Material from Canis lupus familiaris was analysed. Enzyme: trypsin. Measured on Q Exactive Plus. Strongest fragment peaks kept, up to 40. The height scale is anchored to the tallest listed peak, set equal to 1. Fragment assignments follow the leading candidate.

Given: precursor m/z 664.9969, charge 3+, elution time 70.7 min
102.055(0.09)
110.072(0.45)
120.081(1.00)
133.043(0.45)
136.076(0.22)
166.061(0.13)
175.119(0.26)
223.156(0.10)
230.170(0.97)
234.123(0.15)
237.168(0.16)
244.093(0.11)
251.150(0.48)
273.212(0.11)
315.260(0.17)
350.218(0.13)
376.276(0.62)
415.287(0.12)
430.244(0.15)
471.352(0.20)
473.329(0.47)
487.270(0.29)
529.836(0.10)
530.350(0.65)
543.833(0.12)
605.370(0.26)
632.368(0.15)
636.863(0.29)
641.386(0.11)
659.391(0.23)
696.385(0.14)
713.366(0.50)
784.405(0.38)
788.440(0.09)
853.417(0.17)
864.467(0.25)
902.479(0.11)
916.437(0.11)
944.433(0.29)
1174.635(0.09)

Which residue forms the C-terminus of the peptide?
Lysine, symbol K.

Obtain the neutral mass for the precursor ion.
Computed: 1991.969 Da. Method: (m/z − 1.00728) × 3.

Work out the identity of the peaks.
ion	m/z
F immonium	120.081
cleaved tag	230.170
y3	530.350
y1	376.276
b5	713.366
y2	473.329
C(cam) immonium	133.043
b6	784.405
b7	944.433
b3	487.270
y4	659.391
y2 2+	237.168
a7	916.437
a1	273.212
NE internal	244.093
y4-H2O	641.386
y6	902.479
y5	788.440
E immonium	102.055

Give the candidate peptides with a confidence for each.
1. (tmt)-AEGPEAC(cam)FNEEGPK(tmt), secure